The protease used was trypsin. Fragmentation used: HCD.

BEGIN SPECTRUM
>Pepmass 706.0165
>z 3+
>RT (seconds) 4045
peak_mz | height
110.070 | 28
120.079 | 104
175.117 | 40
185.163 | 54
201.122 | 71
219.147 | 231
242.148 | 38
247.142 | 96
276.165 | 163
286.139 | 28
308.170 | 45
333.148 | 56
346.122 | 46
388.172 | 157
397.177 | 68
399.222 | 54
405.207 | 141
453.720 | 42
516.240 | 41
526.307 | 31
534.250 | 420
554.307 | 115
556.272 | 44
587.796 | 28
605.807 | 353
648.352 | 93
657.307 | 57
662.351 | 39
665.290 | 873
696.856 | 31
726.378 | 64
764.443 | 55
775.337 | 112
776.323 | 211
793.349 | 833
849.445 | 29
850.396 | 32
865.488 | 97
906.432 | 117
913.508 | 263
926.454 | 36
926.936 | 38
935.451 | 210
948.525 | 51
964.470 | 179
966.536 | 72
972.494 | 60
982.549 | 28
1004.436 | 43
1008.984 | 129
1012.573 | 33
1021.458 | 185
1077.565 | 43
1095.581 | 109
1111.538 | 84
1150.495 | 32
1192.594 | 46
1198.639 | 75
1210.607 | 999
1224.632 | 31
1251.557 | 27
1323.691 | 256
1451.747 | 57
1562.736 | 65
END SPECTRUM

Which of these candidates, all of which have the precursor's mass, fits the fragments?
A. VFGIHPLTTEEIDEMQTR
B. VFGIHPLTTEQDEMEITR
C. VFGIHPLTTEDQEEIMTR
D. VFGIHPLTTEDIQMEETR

Answer: D
The b and y ions that match come to 16 for A, 15 for B, 19 for C and 29 for D.

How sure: 99%
Fragment assignments: 110.070 [imm H] | 120.079 [imm F] | 175.117 [y1] | 219.147 [a2] | 242.148 [int. IQ] | 247.142 [b2] | 276.165 [y2] | 308.170 [int. GIH] | 333.148 [y5^2] | 346.122 [int. TED] | 388.172 [y6-18^2] | 397.177 [y6^2] | 405.207 [y3] | 453.720 [y7^2] | 516.240 [y4-18] | 534.250 [y4] | 554.307 [b5] | 605.807 [b11^2] | 657.307 [int. PLTTED] | 662.351 [b12^2] | 665.290 [y5] | 726.378 [b13^2] | 764.443 [b7] | 775.337 [y6-18] | 776.323 [y6-17] | 793.349 [y6] | 850.396 [y14^2] | 865.488 [b8] | 906.432 [y7] | 926.454 [y16-18^2] | 926.936 [y16-17^2] | 935.451 [y16^2] | 948.525 [b9-18] | 966.536 [b9] | 1004.436 [y8-17] | 1008.984 [y17^2] | 1021.458 [y8] | 1077.565 [b10-18] | 1095.581 [b10] | 1150.495 [y9] | 1192.594 [b11-18] | 1210.607 [b11] | 1251.557 [y10] | 1323.691 [b12] | 1451.747 [b13] | 1562.736 [y13]